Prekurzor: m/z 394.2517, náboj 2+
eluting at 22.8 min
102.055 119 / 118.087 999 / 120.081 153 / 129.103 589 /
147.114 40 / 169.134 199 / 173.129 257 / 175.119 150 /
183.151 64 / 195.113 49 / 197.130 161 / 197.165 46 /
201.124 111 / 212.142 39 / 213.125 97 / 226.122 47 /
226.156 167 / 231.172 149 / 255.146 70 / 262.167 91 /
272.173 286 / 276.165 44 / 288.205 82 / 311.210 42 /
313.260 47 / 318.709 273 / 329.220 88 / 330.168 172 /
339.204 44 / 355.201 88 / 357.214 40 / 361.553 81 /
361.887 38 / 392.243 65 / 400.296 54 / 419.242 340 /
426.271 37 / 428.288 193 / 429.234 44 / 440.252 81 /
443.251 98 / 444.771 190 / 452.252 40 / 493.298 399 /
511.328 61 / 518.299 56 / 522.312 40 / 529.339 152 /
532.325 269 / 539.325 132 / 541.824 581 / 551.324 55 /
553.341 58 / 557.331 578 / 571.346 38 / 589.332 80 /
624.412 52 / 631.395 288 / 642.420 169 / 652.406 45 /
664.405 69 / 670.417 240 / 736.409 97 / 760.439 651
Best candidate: KVTVEIV, probability 0.90
Chemical formula: C36H66N8O11 | Monoisotopic mass: 786.4851 Da | Mass error: +4.7 ppm | Intensity explained: 32% | Cleavages seen: 4 of 6 | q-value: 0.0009 | Observed mass: 786.489 Da | Stretches of unproven order: K1-T3
Ions assigned: 102.055 [imm. E] | 118.087 [y1] | 231.172 [y2] | 311.210 [b3-H2O] | 329.220 [b3] | 330.168 [int. TVE] | 400.296 [a4] | 428.288 [b4] | 429.234 [int. VTVE] | 443.251 [int. TVEI] | 529.339 [a5] | 539.325 [b5-H2O] | 557.331 [b5] | 642.420 [a6] | 652.406 [b6-H2O] | 670.417 [b6]
Likely interfering peptide: VPPKEVLFPR (3+), giving 175.119 [y1] | 197.130 [b2] | 272.173 [y2] | 419.242 [y3] | 532.325 [y4] | 551.324 [b5] | 631.395 [y5] | 760.439 [y6]

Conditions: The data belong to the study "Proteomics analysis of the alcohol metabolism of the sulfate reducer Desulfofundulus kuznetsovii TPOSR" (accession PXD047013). The biological source of the sample is Desulfofundulus sp. TPOSR. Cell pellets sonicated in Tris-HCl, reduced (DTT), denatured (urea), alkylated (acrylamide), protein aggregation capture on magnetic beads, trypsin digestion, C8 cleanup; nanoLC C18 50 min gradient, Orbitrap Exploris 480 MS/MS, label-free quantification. The sample: strain: TPOSR (DSM 110707); genome: GCF_011393055.1; material: cells; treatment: lactate (20 mM) as electron donor; time: mid-exponential phase. Proteins were cut into peptides with trypsin. Mass spectrometer: Orbitrap Exploris 480. Fragmentation method: HCD.